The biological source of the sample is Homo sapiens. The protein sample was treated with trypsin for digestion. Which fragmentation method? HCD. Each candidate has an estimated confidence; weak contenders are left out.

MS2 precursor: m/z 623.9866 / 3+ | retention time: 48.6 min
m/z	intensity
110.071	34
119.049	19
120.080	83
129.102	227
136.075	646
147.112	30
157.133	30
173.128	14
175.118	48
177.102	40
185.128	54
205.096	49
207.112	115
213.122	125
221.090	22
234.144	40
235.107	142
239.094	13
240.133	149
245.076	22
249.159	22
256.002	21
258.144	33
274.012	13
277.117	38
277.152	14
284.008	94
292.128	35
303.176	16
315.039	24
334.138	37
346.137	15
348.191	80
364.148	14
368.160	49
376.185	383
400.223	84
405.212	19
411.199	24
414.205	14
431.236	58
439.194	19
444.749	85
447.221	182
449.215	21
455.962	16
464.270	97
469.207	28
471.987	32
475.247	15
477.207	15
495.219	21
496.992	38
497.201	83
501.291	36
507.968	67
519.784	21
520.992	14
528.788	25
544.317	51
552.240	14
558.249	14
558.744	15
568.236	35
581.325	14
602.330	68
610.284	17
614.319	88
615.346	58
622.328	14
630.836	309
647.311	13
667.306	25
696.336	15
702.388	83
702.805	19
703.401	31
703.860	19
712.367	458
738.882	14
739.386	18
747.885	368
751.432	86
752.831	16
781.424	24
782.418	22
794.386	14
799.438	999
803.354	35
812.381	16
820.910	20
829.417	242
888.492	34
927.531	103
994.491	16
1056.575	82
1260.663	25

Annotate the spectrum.
* 175.118 = y1 +R
* 303.176 = y2 +Q
* 431.236 = y3 +Q
* 544.317 = y4 +I
* 702.388 = y6 +SA
* 799.438 = y7 +P
* 400.223 = y7^2+
* 927.531 = y8 +K
* 464.270 = y8^2+
* 1056.575 = y9 +E
* 528.788 = y9^2+
* 602.330 = y10^2+ +F
* 1260.663 = y11 +G
* 630.836 = y11^2+
* 712.367 = y12^2+ +Y
* 747.885 = y13^2+ +A
* 829.417 = y14^2+ +Y
* 213.122 = b2 +[+42.0106]-GI
* 376.185 = b3 +Y
* 447.221 = b4 +A
* 610.284 = b5 +Y
* 667.306 = b6 +G
* 414.205 = y3-NH3
* 781.424 = y7-H2O
* 782.418 = y7-NH3
* 519.784 = y9-H2O^2+
* 622.328 = y11-NH3^2+
* 703.860 = y12-NH3^2+
* 738.882 = y13-H2O^2+
* 820.910 = y14-NH3^2+
* 185.128 = a2
* 348.191 = a3
* 177.102 = int GF-CO
* 205.096 = int GF
* 207.112 = int YA-CO
* 221.090 = int YG
* 235.107 = int YA
* 240.133 = int EK-H2O
* 249.159 = int IY-CO
* 258.144 = int EK
* 277.117 = int FE
* 277.152 = int IY
* 292.128 = int AYG
* 334.138 = int GFE
* 368.160 = int YGF
* 405.212 = int FEK
* 439.194 = int AYGF
* 497.201 = int YGFE
* 120.080 = imm. F
* 136.075 = imm. Y
* 739.386 = y13-H2O^2+ M+1

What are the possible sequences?
[+42.0106]-GIYAYGFEKPSAIQQR (confidence 0.99)
Probable second peptide in the scan: EDIHGLFSLSK (2+), giving y1 147.112, y2 234.144, b2 245.076, b4 495.219, b5 552.240, y5 581.325, y7 751.432, y8 888.492